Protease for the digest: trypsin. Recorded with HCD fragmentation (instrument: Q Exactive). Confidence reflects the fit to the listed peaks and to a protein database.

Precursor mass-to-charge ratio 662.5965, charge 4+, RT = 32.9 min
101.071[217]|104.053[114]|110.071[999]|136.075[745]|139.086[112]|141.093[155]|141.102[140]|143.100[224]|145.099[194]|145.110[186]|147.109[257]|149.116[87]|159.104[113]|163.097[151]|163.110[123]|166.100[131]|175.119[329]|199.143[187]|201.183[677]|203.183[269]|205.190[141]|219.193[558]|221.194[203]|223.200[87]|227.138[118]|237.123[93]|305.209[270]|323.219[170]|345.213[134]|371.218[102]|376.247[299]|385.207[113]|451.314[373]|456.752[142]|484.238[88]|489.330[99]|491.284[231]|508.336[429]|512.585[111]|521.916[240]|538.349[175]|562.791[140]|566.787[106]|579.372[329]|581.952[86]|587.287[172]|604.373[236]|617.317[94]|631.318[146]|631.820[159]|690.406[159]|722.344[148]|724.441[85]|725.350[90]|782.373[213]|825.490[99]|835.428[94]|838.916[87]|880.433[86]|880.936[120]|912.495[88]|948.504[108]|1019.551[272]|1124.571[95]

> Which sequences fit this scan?
(+304.21)-WLHGNPDHMGNITYQAGK(+304.21)
ID confidence: 99%
Other possibilities: none in contention

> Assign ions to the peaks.
101.071 = imm Q; 104.053 = imm M; 110.071 = imm H; 136.075 = imm Y; 305.209 = cleaved tag; 371.218 = b3 2+; 451.314 = y1; 456.752 = b5 2+; 491.284 = b1; 508.336 = y2; 521.916 = b11 3+; 562.791 = b7 2+; 579.372 = y3; 604.373 = b2; 631.318 = b8 2+; 631.820 = b8 2+ isotope; 690.406 = y4-NH3; 725.350 = b10 2+; 782.373 = b11 2+; 838.916 = b12 2+; 880.433 = b13-H2O 2+; 880.936 = b13-H2O 2+ isotope; 912.495 = b5; 1124.571 = b7